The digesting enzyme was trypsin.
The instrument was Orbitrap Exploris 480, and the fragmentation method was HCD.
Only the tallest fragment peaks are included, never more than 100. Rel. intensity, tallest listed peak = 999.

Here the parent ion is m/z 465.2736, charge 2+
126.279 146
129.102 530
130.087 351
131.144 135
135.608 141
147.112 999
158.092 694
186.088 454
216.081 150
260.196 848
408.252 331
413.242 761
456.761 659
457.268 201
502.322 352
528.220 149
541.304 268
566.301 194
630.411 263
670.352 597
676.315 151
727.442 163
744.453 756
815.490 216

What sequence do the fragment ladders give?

Neutral mass 928.533 Da (precursor m/z 465.2736, 2+).

y ions read from the C-terminal end; the starting point is water plus a proton (19.018):
y1 147.112: +128.094 = K
y2 260.196: +113.084 = L/I
y4 502.322: +242.126 = a gap, perhaps E + L/I, or K + N
y5 630.411: +128.089 = K
y6 744.453: +114.042 = N
y7 815.490: +71.037 = A
The last y ion falls 114.05 short of MH+, which corresponds to N

The b series goes from the N-terminus, and its starting value is a proton (1.007):
b2 186.088: +185.081 = a gap, perhaps A + N, or G + Q
b(n) 541.304: +355.216 = residues not identified by this step
b(n) 670.352: +129.048 = E
From the last b ion to the whole peptide (MH+, less water): 241.18 = a gap, perhaps K + L/I

The complement of y 502.322 lies 113.08 from b 541.304: L/I

Peptide: NANKIEIK | calculated mass: 928.534 Da. The masses do not tell L from I, so that choice is not read from the ladders.

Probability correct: 99%
Fragment matches: 147.11 y1 | 260.20 y2 | 744.45 y6 | 158.09 a2 | 456.76 p-NH3 2+ | 670.35 b6 | 129.10 y1-H2O | 186.09 b2 | 502.32 y4 | 130.09 y1-NH3 | 408.25 y7 2+ | 541.30 b5 | 630.41 y5 | 815.49 y7 | 727.44 y6-NH3